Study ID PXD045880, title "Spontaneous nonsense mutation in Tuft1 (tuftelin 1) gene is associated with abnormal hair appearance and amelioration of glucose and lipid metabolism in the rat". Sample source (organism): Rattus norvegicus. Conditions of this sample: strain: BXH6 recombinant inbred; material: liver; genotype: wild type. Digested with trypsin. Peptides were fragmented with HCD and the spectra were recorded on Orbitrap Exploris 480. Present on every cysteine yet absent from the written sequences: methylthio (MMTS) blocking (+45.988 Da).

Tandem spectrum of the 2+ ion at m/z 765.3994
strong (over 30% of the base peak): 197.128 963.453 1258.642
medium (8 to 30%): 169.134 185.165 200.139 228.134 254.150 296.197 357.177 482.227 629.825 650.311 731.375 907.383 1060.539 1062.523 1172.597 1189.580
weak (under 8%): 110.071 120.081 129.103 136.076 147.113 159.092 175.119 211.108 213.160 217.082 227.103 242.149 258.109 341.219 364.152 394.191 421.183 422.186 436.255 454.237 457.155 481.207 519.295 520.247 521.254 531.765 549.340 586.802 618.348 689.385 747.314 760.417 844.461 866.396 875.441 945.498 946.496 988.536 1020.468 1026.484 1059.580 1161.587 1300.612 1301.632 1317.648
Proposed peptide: VLQEDTLPDLQMK
Assignment confidence: near certain
Modified residues: none
Calculated mass: 1528.7807 Da
Error: +2.3 ppm
Share of listed intensity explained: 19%
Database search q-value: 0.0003
Taxon: Rattus norvegicus
Order taken from the database: V1-L2, P8-D9, L10-M12
Assignments:
129.103	y1-18
147.113	y1
185.165	a2
213.160	b2
341.219	b3
519.295	y4
650.311	y11-18(2+)
731.375	y6
844.461	y7
945.498	y8
1060.539	y9
1189.580	y10
1300.612	y11-17
1317.648	y11